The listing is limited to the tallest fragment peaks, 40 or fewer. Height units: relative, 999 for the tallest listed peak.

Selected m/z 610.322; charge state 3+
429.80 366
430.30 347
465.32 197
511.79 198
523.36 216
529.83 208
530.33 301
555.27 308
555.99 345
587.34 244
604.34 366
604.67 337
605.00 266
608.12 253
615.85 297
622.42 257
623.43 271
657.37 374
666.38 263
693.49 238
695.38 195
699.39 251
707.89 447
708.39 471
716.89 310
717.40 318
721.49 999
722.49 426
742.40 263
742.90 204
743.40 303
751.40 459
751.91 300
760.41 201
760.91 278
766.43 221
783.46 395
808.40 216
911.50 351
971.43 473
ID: RPGLVVVHAEDGTTSKY, secure, 99%
Modified residues: none
Formula: C80H129N23O26
Bonds covered: 10 of 16
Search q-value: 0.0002
Protein match: ATP synthase F(1) complex subunit delta, mitochondrial (ATP5F1D, P30049)
Location: 81-97
Species: Homo sapiens
Order taken from the database: R1-V5, S15-Y17
Peak labels:
429.80 → b8^2+
465.32 → b9^2+
523.36 → b5
529.83 → b10^2+
587.34 → b11^2+
615.85 → b12^2+
622.42 → b6
666.38 → b13^2+
693.49 → a7
716.89 → b14^2+
721.49 → b7
722.49 → b7 isotope
971.43 → y9

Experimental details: Sample origin: Homo sapiens. Conditions of this sample: material: neural retina; clinical group: healthy (no visual impairment). Digestion was done with chymotrypsin. Instrument | timsTOF Pro 2. Fragment masses are of low resolution, good to about 0.5 m/z.